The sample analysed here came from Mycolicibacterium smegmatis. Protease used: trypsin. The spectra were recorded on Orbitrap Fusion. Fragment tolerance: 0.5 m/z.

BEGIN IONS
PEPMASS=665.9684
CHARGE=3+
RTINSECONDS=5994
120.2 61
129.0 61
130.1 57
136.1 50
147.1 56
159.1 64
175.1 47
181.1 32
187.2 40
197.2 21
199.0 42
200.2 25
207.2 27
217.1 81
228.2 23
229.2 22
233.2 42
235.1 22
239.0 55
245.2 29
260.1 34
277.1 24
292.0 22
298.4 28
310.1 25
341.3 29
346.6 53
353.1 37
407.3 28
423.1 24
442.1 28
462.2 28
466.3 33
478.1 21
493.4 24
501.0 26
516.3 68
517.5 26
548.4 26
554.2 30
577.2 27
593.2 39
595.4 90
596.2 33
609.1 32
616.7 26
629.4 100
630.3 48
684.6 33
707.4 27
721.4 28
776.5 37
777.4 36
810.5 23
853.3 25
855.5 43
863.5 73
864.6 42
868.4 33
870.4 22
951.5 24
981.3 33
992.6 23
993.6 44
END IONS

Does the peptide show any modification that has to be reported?
Yes. Modification(s): oxidation on M11.

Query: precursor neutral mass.
Neutral mass: 1994.883 Da; formula: (m/z − 1.00728) × 3.

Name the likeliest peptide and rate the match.
DEGDHLGEQFM[Oxidation]QWFLK, 0.99

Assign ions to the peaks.
217.1 (a2+), 159.1 (imm W), 129.0 (y1-H2O+), 120.2 (imm F), 147.1 (y1+), 593.2 (y4+), 260.1 (y2+), 981.3 (b9+), 868.4 (y6+), 554.2 (b5+), 245.2 (b2+), 407.3 (y3+), 721.4 (y5+), 853.3 (b8+)

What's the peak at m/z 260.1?
The annotation at m/z 260.1 is y2+, which stands for the last 2 residues (LK), charge 1+.

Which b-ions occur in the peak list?
b2, b5, b8 and b9.

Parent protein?
Ferritin BfrB (bfrB, A0R647), residues 115 to 130.

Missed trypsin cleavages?
The peptide contains none.